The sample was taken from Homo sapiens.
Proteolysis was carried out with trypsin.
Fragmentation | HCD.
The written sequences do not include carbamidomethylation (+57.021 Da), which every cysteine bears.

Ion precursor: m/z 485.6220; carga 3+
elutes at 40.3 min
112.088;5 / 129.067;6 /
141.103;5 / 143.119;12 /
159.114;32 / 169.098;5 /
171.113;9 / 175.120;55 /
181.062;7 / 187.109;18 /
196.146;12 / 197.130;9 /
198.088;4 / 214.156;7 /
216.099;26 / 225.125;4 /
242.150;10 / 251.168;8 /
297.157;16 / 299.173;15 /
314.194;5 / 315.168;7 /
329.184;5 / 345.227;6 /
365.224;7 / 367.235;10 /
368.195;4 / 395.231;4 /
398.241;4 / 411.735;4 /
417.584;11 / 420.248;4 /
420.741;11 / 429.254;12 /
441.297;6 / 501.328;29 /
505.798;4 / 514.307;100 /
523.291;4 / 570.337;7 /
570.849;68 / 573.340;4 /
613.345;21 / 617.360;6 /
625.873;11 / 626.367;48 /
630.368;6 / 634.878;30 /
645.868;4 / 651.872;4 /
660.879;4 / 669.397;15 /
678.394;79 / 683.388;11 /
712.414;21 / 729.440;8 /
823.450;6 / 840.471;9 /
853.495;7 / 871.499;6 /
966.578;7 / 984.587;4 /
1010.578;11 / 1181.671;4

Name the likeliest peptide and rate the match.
{"VSQLGLQVEGLRR": "almost certain, 99%"}

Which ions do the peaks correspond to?
112.088 = R-NH3 immonium | 143.119 = int LG-CO | 159.114 = a2 | 169.098 = b2-H2O | 171.113 = int LG | 175.120 = y1 | 187.109 = b2 | 198.088 = int SQ-H2O | 214.156 = int QL-CO | 216.099 = int SQ | 242.150 = int QL | 251.168 = y4^2 | 297.157 = b3-H2O | 299.173 = int QLG | 314.194 = y2-NH3 | 315.168 = b3 | 329.184 = int SQL | 365.224 = y6^2 | 398.241 = int GLQV | 420.248 = y7-H2O^2 | 420.741 = y7-NH3^2 | 429.254 = y7^2 | 501.328 = y4 | 505.798 = y9-NH3^2 | 514.307 = y9^2 | 570.849 = y10^2 | 613.345 = y5-NH3 | 625.873 = y11-H2O^2 | 626.367 = y11-NH3^2 | 630.368 = y5 | 634.878 = y11^2 | 678.394 = y12^2 | 712.414 = y6-NH3 | 729.440 = y6 | 840.471 = y7-NH3 | 1010.578 = y9-NH3